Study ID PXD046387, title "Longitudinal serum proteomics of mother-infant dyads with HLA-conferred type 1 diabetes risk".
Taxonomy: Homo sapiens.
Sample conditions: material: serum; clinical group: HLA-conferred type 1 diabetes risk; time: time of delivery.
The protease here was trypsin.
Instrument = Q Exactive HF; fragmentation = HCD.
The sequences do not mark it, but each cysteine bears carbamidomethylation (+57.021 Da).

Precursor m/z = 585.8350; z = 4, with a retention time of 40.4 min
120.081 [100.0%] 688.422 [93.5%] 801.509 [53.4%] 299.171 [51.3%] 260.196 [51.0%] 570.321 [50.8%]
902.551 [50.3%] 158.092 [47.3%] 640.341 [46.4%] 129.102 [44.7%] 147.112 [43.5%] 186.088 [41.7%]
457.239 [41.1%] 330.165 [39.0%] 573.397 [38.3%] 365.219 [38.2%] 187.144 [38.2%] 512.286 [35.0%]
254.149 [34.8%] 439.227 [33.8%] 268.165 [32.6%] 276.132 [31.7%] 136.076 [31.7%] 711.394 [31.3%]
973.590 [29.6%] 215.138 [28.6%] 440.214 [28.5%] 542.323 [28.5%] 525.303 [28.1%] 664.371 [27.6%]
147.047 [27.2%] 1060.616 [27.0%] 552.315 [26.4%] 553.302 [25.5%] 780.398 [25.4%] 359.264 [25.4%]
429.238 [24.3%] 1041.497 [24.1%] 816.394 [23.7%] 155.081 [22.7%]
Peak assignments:
mz,ion
147.112,y(1)
260.196,y(2)
359.264,y(3)
573.397,y(5)
688.422,y(6)
801.509,y(7)
902.551,y(8)
973.590,y(9)
1060.616,y(10)
186.088,b(2)
299.171,b(3)
457.239,b(5)
570.321,b(6)
129.102,y(1)-H2O
439.227,b(5)-H2O
440.214,b(5)-NH3
552.315,b(6)-H2O
553.302,b(6)-NH3
158.092,a(2)
155.081,int(PG)
187.144,int(LT-CO)
215.138,int(LT)
268.165,int(GLP)
276.132,int(FQ)
330.165,int(TLD)
365.219,int(GLPP)
512.286,int(PPGLF)
640.341,int(PPGLFQ)
120.081,immonium F
Leading candidate: NALTGLPPGLFQASATLDTLVLK
ID confidence: firm, 99%
Theoretical neutral mass: 2339.3100 Da | Precursor error: +0.4 ppm | Explained intensity: 80% | Cleavages seen: 13 of 22 | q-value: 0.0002 | Organism: Homo sapiens | Order not fixed by the main ion series: N1-A2, T4-G5, P7-A13, T19-L20